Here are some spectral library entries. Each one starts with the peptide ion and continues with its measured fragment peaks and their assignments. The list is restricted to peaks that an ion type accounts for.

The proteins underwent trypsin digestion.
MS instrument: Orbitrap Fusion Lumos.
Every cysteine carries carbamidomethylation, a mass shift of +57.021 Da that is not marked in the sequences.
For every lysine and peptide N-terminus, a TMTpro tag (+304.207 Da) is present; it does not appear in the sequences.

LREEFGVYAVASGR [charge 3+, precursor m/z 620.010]
* [215.114,16] y2-NH3
* [287.703,18] b2(2+)
* [302.144,24] y3-NH3
* [305.214,49] intact tag
* [319.172,15] y3
* [373.182,26] y4-NH3
* [390.208,49] y4
* [416.746,37] b4(2+)
* [418.298,85] b1
* [489.275,48] y5
* [518.789,40] b6(2+)
* [560.313,72] y6
* [568.324,59] b7(2+)
* [649.855,59] b8(2+)
* [650.358,80] b8(2+) 13C
* [685.373,73] b9(2+)
* [685.876,80] b9(2+) 13C
* [723.378,100] y7
* [734.910,15] b10(2+)
* [735.409,25] b10(2+) 13C
* [770.426,12] b11(2+)
* [770.928,15] b11(2+) 13C
* [1019.545,30] b6-NH3
* [1026.535,47] y10
* [1135.642,23] b7
* [1284.623,19] y12
* [1423.688,17] y13-NH3
Conf.: 0.99